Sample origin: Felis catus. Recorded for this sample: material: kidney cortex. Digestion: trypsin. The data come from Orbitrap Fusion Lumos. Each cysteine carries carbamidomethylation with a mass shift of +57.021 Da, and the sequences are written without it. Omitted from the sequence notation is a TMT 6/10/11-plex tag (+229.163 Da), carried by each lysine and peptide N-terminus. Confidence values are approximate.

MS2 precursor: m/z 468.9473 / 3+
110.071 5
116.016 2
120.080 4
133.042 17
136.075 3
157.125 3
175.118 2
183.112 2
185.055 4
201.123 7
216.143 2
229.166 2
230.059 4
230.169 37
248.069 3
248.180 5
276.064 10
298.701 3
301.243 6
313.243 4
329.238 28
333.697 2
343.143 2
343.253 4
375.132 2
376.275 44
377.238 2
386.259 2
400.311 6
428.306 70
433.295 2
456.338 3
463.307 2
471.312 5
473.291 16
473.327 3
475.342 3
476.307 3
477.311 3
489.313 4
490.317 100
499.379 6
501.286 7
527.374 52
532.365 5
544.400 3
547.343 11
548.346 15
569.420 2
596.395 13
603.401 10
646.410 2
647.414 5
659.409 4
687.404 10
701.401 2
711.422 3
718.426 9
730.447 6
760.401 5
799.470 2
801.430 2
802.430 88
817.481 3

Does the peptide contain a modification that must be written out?
No, there is none to report.

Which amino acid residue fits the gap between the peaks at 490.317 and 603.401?
The gap amounts to 113.084; the matching residue is leucine or isoleucine (L/I) at residue mass 113.084.

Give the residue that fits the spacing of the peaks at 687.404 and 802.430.
Delta = 115.026; match: aspartate (D) (residue mass 115.027).

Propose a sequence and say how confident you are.
VVVCDINK - 99%

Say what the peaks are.
imm(C(cam)) at 133.042, tag ion at 230.169, internal-CD-CO at 248.069, internal-CD at 276.064, a1 at 301.243, b1 at 329.238, internal-VCD at 375.132, y1 at 376.275, a2 at 400.311, b2 at 428.306, y2-NH3 at 473.291, y2 at 490.317, a3 at 499.379, b3 at 527.374, y3 at 603.401, a4 at 659.409, b4 at 687.404, y4-NH3 at 701.401, y4 at 718.426, b5 at 802.430

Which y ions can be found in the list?
y1, y2, y3 and y4.

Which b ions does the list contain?
b1, b2, b3, b4 and b5.